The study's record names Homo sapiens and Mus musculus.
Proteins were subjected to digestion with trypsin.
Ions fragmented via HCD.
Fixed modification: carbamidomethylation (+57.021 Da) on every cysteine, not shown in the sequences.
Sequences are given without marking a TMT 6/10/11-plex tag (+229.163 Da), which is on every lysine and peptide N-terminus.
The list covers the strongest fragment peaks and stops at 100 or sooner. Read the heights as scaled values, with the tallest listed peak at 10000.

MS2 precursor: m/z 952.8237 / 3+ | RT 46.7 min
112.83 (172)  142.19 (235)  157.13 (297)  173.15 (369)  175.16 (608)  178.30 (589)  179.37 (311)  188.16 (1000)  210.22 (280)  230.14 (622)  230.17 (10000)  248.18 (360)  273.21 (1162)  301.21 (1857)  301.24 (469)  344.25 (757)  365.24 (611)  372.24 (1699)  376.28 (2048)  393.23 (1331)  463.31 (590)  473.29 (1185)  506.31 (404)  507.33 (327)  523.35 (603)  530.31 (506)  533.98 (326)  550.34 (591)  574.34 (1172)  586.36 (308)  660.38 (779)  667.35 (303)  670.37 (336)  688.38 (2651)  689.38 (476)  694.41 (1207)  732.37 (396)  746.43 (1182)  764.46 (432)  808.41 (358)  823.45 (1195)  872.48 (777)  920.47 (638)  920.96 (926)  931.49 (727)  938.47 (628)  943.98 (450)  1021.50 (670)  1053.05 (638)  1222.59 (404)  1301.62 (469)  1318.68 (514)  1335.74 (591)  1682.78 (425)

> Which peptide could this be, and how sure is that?
  AATTNPSQGEDLKM[+15.9949]DEGNFK (near certain)

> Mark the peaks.
230.17 tag ion, 273.21 a1, 301.21 b1, 344.25 a2, 372.24 b2, 376.28 y1, 473.29 b3, 506.31 y2-NH3, 523.35 y2, 574.34 b4, 660.38 a5, 670.37 b5-H2O, 688.38 b5, 694.41 y4, 823.45 y5, 920.47 y6-H2O, 931.49 p-CH4SO^3, 1301.62 b11

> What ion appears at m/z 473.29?
The ion b3 accounts for m/z 473.29: the first 3 residues (AAT), charge 1+.